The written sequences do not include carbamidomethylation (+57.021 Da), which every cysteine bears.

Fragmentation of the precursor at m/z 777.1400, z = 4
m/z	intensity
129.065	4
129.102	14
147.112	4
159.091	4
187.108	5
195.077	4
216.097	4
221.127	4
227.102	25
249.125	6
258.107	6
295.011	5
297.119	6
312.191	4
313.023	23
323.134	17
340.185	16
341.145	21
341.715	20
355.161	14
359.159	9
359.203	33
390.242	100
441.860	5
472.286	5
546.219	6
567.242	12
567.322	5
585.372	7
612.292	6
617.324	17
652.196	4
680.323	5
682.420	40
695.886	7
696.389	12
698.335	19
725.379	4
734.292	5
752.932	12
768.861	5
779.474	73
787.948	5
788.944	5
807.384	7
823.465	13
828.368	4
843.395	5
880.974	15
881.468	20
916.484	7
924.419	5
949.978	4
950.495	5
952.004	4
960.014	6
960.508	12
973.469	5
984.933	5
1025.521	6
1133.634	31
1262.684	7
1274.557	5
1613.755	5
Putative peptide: ETQPEIGSSQESADAALKEPEQPPLIPSR as its M+1 isotope
Posterior probability: 90%
Alternatives: none in contention
Cleavages seen: 15 of 28
Source protein: Beta-taxilin (TXLNB, Q8N3L3)
Position in protein: 522-550
Protein's organism: Homo sapiens
Neutral mass: 3104.531 Da (M+1 peak)
Peak assignments:
216.097 → internal-SQ
227.102 → internal-PE
258.107 → internal-QE
340.185 → internal-PEI
341.145 → b3-H2O
341.715 → y6^2
355.161 → internal-QPE
359.159 → b3
359.203 → y3
390.242 → y7^2
472.286 → y4
567.242 → b5-H2O
567.322 → y10^2
585.372 → y5
680.323 → b6-H2O
682.420 → y6
695.886 → y12^2
696.389 → y12^2 13C
698.335 → b6
779.474 → y7
787.948 → y14^2
823.465 → y15^2
880.974 → y16^2
881.468 → y16^2 13C
916.484 → y17^2
960.014 → y18^2
960.508 → y18^2 13C
1133.634 → y10
1262.684 → y11

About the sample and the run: Sample from Homo sapiens. Cleaved with trypsin. Spectra were acquired by HCD fragmentation.